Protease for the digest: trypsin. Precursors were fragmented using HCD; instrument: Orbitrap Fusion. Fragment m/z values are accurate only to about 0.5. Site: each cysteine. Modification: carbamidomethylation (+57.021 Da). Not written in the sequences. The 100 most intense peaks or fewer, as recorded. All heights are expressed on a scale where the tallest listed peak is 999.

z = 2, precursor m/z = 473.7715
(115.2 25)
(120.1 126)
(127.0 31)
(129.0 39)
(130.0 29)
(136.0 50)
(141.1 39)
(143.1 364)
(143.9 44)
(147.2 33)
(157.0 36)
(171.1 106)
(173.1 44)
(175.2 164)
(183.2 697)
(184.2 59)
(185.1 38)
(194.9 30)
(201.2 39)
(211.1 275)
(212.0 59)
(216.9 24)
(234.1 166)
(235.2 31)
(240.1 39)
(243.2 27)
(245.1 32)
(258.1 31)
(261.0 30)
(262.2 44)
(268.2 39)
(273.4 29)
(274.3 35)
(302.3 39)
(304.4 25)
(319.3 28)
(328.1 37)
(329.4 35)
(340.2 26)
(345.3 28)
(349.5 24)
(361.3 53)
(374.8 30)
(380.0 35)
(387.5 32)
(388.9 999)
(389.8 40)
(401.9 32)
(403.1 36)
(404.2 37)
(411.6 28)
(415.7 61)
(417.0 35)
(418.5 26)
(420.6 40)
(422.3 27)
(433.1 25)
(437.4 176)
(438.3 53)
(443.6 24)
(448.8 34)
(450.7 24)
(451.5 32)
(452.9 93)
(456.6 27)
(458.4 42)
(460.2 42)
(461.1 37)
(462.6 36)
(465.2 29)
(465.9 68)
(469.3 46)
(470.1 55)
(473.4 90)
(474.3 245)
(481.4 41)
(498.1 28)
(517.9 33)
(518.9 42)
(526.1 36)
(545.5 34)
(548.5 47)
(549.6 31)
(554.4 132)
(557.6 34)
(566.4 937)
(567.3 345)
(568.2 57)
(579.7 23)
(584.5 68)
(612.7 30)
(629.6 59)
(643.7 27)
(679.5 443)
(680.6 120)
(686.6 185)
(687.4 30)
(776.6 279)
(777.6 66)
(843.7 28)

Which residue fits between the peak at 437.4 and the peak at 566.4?
The distance between the peaks is 129.0, which fits the residue mass of glutamate (E), 129.0.

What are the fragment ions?
ion	m/z
a2	143.1
b2	171.1
y1	175.2
b3	268.2
y2	274.3
y6++	388.9
y3	437.4
y3 M+1	438.3
y4	566.4
y4 M+1	567.3
y5	679.5
y5 M+1	680.6
y6	776.6
y6 M+1	777.6

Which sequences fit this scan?
AVPIEYVR
Estimated probability: 0.99

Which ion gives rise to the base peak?
It is y6++ at m/z 388.9: the last 6 residues (PIEYVR), charge 2+.

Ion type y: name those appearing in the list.
y1, y2, y3, y4, y5 and y6.

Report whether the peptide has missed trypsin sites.
The peptide contains none.

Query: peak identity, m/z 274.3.
The annotation at m/z 274.3 is y2, which stands for the last 2 residues (VR), charge 1+.